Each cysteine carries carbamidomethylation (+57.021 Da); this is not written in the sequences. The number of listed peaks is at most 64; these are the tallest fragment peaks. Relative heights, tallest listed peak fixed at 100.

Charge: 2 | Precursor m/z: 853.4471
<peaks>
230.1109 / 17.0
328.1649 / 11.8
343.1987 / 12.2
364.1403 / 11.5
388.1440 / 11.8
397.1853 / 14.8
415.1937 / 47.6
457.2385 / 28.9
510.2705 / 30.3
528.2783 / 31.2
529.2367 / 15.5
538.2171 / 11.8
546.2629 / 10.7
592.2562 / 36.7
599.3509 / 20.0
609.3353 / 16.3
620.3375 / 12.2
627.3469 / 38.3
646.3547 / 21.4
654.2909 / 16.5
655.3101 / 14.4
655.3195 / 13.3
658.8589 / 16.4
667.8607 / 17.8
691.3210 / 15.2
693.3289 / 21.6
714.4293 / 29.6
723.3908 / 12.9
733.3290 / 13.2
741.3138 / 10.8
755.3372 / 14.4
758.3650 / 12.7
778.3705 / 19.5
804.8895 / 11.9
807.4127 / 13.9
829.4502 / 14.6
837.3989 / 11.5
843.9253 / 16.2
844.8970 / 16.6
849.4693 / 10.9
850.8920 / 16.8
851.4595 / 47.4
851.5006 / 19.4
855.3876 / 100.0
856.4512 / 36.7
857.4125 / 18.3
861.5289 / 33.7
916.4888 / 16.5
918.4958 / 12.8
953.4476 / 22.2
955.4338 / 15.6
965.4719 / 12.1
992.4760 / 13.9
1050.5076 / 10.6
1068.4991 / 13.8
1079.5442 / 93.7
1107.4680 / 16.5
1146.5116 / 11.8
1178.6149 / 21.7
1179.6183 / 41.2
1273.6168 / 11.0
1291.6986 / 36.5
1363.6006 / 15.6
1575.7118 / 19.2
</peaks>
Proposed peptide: SGGGGVLVYSDSNPLKR (90%)
PTMs: none; Elemental formula: C73H120N22O25; Theoretical neutral mass: 1704.8795 Da; Error: +0.1 ppm; Share of listed intensity explained: 32%; Cleavages seen: 6 of 16; Specificity: one end was not made by the enzyme; Stretches of unproven order: S1-V6, S12-R17
Fragment ions: b_6-H2O = 397.19, b_6 = 415.19, b_7-H2O = 510.27, b_7 = 528.28, a_8 = 599.35, b_8-H2O = 609.34, b_8 = 627.35, y_11^2 = 646.35, y_6 = 714.43, y_7 = 829.45, y_8 = 916.49, b_11 = 992.48, y_9 = 1079.54, y_10 = 1178.61, y_11 = 1291.70

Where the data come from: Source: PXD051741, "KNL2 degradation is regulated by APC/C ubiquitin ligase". The sample under study is from Arabidopsis thaliana. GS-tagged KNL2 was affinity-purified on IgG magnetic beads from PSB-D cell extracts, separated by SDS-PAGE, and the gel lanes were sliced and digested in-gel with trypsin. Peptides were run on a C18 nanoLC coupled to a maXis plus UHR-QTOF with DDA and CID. The sample: extract: IgG bead affinity purification, in-gel tryptic digest. Digested with trypsin. Acquisition instrument: maXis.